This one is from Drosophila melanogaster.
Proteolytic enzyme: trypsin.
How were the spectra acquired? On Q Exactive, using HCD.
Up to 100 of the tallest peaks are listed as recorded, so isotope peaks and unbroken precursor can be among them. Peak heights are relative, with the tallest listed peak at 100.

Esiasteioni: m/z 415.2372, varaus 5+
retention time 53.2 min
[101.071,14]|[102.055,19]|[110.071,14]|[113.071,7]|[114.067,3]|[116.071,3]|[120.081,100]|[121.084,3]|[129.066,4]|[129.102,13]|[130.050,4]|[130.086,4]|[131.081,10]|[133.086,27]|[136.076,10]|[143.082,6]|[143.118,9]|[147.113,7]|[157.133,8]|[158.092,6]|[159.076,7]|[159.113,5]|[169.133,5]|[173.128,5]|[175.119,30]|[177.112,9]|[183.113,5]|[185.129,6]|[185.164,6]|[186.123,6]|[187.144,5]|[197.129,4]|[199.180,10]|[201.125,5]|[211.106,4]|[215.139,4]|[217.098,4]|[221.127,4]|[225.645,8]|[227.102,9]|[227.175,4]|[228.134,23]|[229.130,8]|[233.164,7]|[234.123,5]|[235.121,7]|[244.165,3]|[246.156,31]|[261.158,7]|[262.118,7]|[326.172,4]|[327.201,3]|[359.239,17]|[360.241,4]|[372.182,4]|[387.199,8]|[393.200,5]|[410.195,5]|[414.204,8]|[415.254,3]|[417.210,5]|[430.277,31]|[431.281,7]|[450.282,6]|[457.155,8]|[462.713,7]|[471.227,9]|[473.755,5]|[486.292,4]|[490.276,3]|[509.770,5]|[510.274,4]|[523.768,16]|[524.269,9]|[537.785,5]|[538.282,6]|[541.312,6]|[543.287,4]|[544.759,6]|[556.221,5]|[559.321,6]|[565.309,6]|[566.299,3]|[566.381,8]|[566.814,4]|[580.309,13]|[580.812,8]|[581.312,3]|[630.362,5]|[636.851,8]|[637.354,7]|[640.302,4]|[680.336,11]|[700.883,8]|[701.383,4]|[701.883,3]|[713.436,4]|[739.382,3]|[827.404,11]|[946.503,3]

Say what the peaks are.
- y1 +R, 175.119
- y2 +A, 246.156
- y3 +I, 359.239
- y4 +A, 430.277
- y5 +E, 559.321
- b2 +LN, 228.134
- b3 +V, 327.201
- b9++, 523.768
- b10++ +L, 580.309
- b11++ +L, 636.851
- b12++ +Q, 700.883
- y1-NH3, 158.092
- y2-NH3, 229.130
- y5-H2O, 541.312
- y11-H2O++, 630.362
- b2-NH3, 211.106
- imm(Q), 101.071
- imm(E), 102.055
- imm(H), 110.071
- y3 isotope, 360.241
- y4 isotope, 431.281
- b9++ isotope, 524.269
- b10++ isotope, 580.812
- b10++ 2nd isotope, 581.312
- b11++ isotope, 637.354
- b12++ isotope, 701.383
- b12++ 2nd isotope, 701.883

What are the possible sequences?
LNVPHHPNHLLQLEAIAR
Match confidence: 99%

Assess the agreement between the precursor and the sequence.
Error in ppm: +2.7 (calculated m/z 415.2361).

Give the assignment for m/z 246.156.
m/z 246.156 is assigned as y2, that is, the last 2 residues (AR), charge 1+.